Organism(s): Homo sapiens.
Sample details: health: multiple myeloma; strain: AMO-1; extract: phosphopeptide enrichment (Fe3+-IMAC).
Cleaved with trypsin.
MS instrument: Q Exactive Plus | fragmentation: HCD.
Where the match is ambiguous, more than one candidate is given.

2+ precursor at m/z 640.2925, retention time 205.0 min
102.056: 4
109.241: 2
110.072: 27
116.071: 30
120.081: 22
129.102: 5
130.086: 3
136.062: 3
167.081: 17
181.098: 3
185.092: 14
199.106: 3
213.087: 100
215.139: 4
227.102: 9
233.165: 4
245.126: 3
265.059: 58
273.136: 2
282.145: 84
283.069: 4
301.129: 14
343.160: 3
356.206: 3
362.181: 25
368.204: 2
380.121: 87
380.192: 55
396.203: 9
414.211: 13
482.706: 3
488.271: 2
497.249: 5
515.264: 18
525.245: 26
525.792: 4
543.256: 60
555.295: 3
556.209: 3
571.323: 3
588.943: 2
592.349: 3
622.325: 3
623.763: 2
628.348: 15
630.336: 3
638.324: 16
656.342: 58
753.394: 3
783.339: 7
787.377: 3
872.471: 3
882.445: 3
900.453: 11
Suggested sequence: ELHYLPFPS[Phospho]P, 99%
Molecular formula: C59H83N12O18P; Calculated monoisotopic mass: 1278.5686 Da; Precursor error: +1.4 ppm; Backbone bonds with an ion: 7 of 9; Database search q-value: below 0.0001; Source protein: Melanoregulin (MREG, Q8N565); Position in protein: 205-214; Species: Homo sapiens; Precursor neutral mass: 1278.570 Da; Order not shown by the fragments: E1-H3
Fragment assignments:
m/z 102.056: a(1)
m/z 110.072: H immonium
m/z 116.071: y(1)
m/z 120.081: F immonium
m/z 185.092: y(2)-98
m/z 215.139: a(2)
m/z 245.126: int(PF)
m/z 265.059: y(2)-18
m/z 273.136: int(HY-28)
m/z 282.145: y(3)-98
m/z 283.069: y(2)
m/z 301.129: int(HY)
m/z 362.181: b(3)-18
m/z 380.121: y(3)
m/z 380.192: b(3)
m/z 414.211: int(LHY)
m/z 515.264: a(4)
m/z 525.245: b(4)-18
m/z 543.256: b(4)
m/z 628.348: a(5)
m/z 638.324: b(5)-18
m/z 656.342: b(5)
m/z 753.394: b(6)
m/z 872.471: a(7)
m/z 882.445: b(7)-18
m/z 900.453: b(7)